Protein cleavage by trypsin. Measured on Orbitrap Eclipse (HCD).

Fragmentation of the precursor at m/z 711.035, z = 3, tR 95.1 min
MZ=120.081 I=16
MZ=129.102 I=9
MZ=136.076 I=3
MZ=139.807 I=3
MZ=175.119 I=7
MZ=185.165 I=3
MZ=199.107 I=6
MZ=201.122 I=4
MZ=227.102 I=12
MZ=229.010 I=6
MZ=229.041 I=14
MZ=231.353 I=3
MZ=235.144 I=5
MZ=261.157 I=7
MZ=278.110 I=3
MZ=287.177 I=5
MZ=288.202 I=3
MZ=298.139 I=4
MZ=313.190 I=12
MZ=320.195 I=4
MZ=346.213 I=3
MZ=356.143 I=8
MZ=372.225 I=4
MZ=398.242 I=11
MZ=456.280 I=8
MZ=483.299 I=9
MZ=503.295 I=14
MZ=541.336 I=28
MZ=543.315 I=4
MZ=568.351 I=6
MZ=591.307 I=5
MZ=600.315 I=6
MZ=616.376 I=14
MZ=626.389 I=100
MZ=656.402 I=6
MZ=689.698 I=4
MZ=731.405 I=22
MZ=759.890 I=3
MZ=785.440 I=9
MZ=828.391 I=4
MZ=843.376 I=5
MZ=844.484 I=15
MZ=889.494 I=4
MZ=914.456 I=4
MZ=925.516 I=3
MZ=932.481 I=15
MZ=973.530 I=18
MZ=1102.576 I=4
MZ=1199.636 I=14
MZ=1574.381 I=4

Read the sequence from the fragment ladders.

Converting the precursor at m/z 711.035 (3+) to neutral mass gives 2130.083 Da.

Stepping through the y ions from the C-terminus, beginning from water plus a proton (19.018):
y1 175.119: +156.101 = R
y2 288.202: +113.083 = L/I
y4 503.295: +215.093 = possibly N + T, or Q + S (order not shown)
y5 616.376: +113.081 = L/I
y6 731.405: +115.029 = D
y7 844.484: +113.079 = L/I
y8 973.530: +129.046 = E
y9 1102.576: +129.046 = E
y10 1199.636: +97.060 = P
The last y ion falls 931.45 short of MH+, which corresponds to residues left unassigned

Beginning at a proton (1.007), read the b ions from the N-terminus:
b ion 456.280: +455.273 = residues left unassigned
b ion 543.315: +87.035 = S
b ion 656.402: +113.087 = L/I
b ion 785.440: +129.038 = E
b ion 932.481: +147.041 = M(+15.99)

The steps fix [455.273]SLEM(ox)PEELDL[215.093]LR, where a mass stands for residues that they leave open. I and L are not distinguished.

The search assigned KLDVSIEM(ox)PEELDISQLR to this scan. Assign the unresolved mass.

455.273 = KLDV (calculated 455.274)
215.093 = SQ (calculated 215.091)
Whole peptide: calculated 2130.088 Da, measured 2130.083.

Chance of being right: 99%
Identified fragments: y6 at 731.405, y8 at 973.530, b8 at 932.481, y7 at 844.484, y5 at 616.376, y4 at 503.295, y10 at 1199.636, b7 at 785.440, internal-PEE at 356.143, b4 at 456.280, y1 at 175.119, b6 at 656.402, y10++ at 600.315, y10-H2O++ at 591.307, y9 at 1102.576, b5 at 543.315, b8-H2O at 914.456, y2 at 288.202